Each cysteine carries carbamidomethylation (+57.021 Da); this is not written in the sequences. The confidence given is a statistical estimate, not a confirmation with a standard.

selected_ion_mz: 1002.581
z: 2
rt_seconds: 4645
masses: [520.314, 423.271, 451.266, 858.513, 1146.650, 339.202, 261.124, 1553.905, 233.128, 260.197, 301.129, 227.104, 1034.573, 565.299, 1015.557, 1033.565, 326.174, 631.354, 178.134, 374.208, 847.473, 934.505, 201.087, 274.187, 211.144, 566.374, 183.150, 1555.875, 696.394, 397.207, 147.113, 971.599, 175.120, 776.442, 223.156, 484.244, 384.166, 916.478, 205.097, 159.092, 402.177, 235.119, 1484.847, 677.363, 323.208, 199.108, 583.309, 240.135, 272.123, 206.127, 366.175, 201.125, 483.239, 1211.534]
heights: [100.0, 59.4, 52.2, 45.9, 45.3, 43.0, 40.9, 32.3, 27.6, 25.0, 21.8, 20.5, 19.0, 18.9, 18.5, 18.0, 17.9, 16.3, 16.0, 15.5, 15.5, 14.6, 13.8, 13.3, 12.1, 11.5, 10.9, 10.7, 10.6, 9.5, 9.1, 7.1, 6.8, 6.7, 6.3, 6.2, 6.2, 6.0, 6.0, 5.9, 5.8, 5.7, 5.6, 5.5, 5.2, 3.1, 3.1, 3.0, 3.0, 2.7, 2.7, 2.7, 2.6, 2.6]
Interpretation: LSIHPEVASVLPLQPYLK
Assignment confidence: almost certain, 99%
PTMs: none | Bonds covered: 11 of 17 | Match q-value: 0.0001 | Neutral mass: 2003.147 Da | Residues the ladder does not order: L1-S2, I3-H4, P5-E6, P12-Q14, P15-Y16
Labelled peaks: 147.11 y1, 260.20 y2, 520.31 y4, 858.51 y7, 971.60 y8, 1553.91 y14, 201.13 b2, 451.27 b4, 677.36 b6, 776.44 b7, 847.47 b8, 934.51 b9, 1033.57 b10, 1146.65 b11, 1484.85 b14, 631.35 y5-NH3, 916.48 b9-H2O, 1015.56 b10-H2O, 423.27 a4, 183.15 int LP-CO, 199.11 int PE-CO, 211.14 int LP, 227.10 int PE, 233.13 int PY-CO, 235.12 int HP, 261.12 int PY, 326.17 int PEV, 339.20 int PLQ, 374.21 int PYL, 397.21 int PEVA, 484.24 int PEVAS, 583.31 int PEVASV, 1034.57 b10 isotope

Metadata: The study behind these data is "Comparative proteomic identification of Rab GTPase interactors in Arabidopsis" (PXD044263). The material is from Arabidopsis thaliana. Liquid-grown seedling roots treated with NAA; DTSSP crosslinking, microsome solubilisation in CHAPS, anti-GFP magnetic bead co-IP; short SDS-PAGE, in-gel trypsin digestion; C18 nanoLC 60 min gradient, Q Exactive HF, top-12 HCD. The sample: strain: Col-0; material: roots; treatment: naphthyl acetic acid; dose: 5 µM; time: 3 days after treatment (17 days growth); medium: 0.3x Murashige and Skoog, 1% sucrose, liquid; extract: anti-GFP co-immunoprecipitation of crosslinked microsomes. enzyme=trypsin.